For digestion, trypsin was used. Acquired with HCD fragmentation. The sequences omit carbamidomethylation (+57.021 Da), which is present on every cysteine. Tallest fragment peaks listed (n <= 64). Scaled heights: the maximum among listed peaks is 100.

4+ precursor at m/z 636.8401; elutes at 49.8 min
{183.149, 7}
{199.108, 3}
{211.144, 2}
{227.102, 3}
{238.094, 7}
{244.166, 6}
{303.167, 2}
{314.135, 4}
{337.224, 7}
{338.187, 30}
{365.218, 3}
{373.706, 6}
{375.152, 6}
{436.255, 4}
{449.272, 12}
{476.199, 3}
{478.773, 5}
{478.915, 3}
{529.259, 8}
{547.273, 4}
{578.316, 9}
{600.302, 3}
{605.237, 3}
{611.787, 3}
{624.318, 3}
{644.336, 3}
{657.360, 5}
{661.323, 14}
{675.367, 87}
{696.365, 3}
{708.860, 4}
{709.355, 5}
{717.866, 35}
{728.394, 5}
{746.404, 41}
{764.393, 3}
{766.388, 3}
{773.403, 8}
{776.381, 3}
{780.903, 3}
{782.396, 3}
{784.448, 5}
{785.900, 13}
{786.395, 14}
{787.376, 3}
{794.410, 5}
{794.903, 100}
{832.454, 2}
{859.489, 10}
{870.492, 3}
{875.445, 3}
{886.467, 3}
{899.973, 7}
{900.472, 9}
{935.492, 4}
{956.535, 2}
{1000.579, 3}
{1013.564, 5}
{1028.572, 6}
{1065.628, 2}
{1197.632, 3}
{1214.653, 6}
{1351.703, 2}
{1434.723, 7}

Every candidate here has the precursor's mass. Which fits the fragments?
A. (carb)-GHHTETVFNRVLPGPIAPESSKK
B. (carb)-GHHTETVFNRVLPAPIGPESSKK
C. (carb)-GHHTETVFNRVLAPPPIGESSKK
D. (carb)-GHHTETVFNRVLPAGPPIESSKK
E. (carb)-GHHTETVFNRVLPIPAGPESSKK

Candidate A: (carb)-GHHTETVFNRVLPGPIAPESSKK.

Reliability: 99%
Ion assignments: internal LP-CO = 183.149, internal PE-CO = 199.108, internal LP = 211.144, internal PE = 227.102, b2 = 238.094, internal SSK = 303.167, internal PES = 314.135, y6++ = 338.187, internal LPGP = 365.218, y7++ = 373.706, b3 = 375.152, internal PGPIA = 436.255, y4 = 449.272, b4 = 476.199, y9++ = 478.773, b12+++ = 478.915, internal PESSK = 529.259, y5 = 578.316, b5 = 605.237, b10++ = 611.787, y6-H2O = 657.360, b11++ = 661.323, y6 = 675.367, b12-H2O++ = 708.860, b12-NH3++ = 709.355, b12++ = 717.866, y7-H2O = 728.394, y7 = 746.404, b13++ = 766.388, b14-H2O++ = 785.900, b14-NH3++ = 786.395, b14++ = 794.903, y8 = 859.489, y16++ = 870.492, b16++ = 899.973, b16++ isotope = 900.472, b17++ = 935.492, y9 = 956.535, y10 = 1013.564, b12 = 1434.723